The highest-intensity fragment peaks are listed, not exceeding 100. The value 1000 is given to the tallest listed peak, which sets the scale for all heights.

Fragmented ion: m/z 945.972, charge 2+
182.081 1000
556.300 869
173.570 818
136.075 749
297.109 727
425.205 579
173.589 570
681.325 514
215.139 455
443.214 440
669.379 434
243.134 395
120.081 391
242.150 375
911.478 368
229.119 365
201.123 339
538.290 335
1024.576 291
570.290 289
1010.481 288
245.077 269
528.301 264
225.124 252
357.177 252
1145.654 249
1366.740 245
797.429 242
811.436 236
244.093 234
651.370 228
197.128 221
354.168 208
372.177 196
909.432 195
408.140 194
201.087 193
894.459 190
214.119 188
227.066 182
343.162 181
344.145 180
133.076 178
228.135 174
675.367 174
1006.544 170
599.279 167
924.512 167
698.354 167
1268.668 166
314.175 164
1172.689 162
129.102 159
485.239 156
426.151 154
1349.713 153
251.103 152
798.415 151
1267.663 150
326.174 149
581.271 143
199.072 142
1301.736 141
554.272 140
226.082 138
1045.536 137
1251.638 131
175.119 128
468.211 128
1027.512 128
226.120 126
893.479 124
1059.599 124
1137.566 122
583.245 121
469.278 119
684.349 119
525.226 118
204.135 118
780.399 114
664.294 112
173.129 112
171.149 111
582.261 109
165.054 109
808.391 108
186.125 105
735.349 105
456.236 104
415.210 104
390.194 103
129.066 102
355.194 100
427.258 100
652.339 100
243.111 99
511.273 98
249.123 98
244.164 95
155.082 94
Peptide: ELEALIQNLENVVEDY
Match confidence: near certain, 99%
Alternative assignments: nothing close
Modifications: none
Monoisotopic mass: 1889.9258 Da
Bond coverage: 13 of 15
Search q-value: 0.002
Protein match: Vigilin (Hdlbp, Q8VDJ3)
Residues: 789-804
Measured neutral mass: 1889.929 Da
Specificity: one end was not made by the enzyme
Order not fixed by the main ion series: E1-L2, E10-N11
Marked peaks:
| m/z | ion |
|---|---|
| 182.081 | y1 |
| 556.300 | b5 |
| 136.075 | Y immonium |
| 297.109 | y2 |
| 425.205 | b4-H2O |
| 215.139 | a2 |
| 443.214 | b4 |
| 669.379 | b6 |
| 243.134 | b2 |
| 242.150 | int IQ |
| 911.478 | b8 |
| 229.119 | int VE |
| 201.123 | int VE-CO |
| 538.290 | b5-H2O |
| 1024.576 | b9 |
| 245.077 | int ED |
| 528.301 | a5 |
| 225.124 | b2-H2O |
| 357.177 | int NLE |
| 1366.740 | b12 |
| 797.429 | b7 |
| 244.093 | int EN |
| 651.370 | b6-H2O |
| 354.168 | b3-H2O |
| 372.177 | b3 |
| 408.140 | y3-H2O |
| 201.087 | int EA |
| 894.459 | b8-NH3 |
| 214.119 | int NV |
| 227.066 | int ED-H2O |
| 343.162 | int ENV |
| 344.145 | int VED |
| 228.135 | int NL |
| 1006.544 | b9-H2O |
| 1268.668 | b11 iso1 |
| 485.239 | int QNLE |
| 426.151 | y3 |
| 1349.713 | b12-NH3 |
| 1267.663 | b11 |
| 226.082 | int EN-H2O |
| 893.479 | b8-H2O |
| 469.278 | int LIQN |
| 525.226 | y4 |
| 780.399 | b7-NH3 |
| 186.125 | int NV-CO |
| 427.258 | int LEAL |
| 243.111 | int QN |

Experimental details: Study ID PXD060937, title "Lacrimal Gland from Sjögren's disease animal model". This sample is of Mus musculus origin. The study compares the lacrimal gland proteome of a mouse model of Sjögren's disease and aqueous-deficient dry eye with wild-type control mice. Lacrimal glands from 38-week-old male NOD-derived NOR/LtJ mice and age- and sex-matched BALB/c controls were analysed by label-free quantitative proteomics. Sample conditions: material: lacrimal gland; strain: BALB/c; health: healthy control; time: 38 weeks of age; extract: urea lysate, S-Trap tryptic digest. Digestion was done with trypsin. Acquisition details: instrument Orbitrap Fusion ETD, fragmentation HCD.